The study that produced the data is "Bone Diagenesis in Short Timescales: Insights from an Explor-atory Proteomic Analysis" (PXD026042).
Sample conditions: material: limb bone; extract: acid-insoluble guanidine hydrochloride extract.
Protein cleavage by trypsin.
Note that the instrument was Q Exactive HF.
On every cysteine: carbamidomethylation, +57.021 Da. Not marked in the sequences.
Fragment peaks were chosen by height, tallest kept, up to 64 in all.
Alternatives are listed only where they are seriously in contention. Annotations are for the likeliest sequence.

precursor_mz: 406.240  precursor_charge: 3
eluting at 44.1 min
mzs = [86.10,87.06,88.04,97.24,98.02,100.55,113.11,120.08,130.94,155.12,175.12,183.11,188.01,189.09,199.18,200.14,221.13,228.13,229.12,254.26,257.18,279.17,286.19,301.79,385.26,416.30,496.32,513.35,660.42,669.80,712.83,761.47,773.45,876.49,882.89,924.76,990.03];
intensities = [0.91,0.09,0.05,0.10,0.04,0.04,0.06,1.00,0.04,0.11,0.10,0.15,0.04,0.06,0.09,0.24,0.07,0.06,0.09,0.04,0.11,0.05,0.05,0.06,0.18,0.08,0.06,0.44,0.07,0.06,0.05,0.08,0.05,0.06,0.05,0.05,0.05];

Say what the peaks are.
y3	416.30
y4	513.35
y4^2	257.18
y5	660.42
y6	761.47
y7	876.49
b2	228.13
y2-NH3	286.19
y4-NH3	496.32
a1	87.06
a2	200.14
int. ID	229.12
imm. L/I	86.10
imm. D	88.04
imm. F	120.08

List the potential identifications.
NLIDTFPLRK (0.99)

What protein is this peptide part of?
Sushi repeat-containing protein SRPX (Srpx, Q63769, Rattus norvegicus), residues 440 to 449 (not unique: other genes encoding it, 1).

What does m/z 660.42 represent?
m/z 660.42 is assigned as y5, that is, the last 5 residues (FPLRK), charge 1+.